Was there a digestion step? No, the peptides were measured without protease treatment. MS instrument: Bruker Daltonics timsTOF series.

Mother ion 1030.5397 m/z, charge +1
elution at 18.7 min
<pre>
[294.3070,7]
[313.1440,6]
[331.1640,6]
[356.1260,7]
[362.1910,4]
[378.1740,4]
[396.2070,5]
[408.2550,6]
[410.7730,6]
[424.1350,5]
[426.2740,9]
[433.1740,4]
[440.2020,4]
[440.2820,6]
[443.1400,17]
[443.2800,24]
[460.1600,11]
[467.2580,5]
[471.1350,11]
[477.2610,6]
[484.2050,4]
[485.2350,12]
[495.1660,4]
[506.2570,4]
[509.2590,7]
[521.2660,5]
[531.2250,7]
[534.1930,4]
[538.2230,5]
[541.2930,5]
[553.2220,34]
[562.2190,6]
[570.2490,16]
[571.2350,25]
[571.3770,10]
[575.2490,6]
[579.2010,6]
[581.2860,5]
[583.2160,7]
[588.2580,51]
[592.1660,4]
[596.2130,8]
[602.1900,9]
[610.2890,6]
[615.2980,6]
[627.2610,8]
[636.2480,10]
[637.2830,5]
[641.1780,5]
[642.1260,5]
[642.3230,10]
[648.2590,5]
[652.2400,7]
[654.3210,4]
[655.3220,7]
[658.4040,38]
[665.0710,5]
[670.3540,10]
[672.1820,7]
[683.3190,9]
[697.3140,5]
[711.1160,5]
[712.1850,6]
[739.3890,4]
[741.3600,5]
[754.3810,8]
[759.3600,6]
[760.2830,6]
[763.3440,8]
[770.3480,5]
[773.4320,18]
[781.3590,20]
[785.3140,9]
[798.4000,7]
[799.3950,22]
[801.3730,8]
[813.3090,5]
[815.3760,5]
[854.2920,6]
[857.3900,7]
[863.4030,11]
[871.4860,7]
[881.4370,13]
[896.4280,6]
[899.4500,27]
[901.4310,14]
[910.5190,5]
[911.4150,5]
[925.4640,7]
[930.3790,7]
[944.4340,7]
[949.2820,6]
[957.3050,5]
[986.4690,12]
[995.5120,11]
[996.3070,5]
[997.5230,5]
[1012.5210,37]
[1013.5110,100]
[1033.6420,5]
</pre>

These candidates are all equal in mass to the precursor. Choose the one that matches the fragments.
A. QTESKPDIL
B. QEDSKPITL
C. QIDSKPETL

(B)
For the b and y ions, the match counts are 1 for A, 8 for B and 3 for C.

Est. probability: 99%
Interpreted peaks: internal DSK-18 313.1440, internal DSK 331.1640, internal SKPI 426.2740, internal KPIT 440.2820, b4-17 443.1400, y4 443.2800, b4 460.1600, b5-18 570.2490, b5-17 571.2350, y5 571.3770, b5 588.2580, y6 658.4040, y7 773.4320, b7-17 781.3590, b7 798.4000, b8-18 881.4370, b8 899.4500, prec-18 1012.5210, prec-17 1013.5110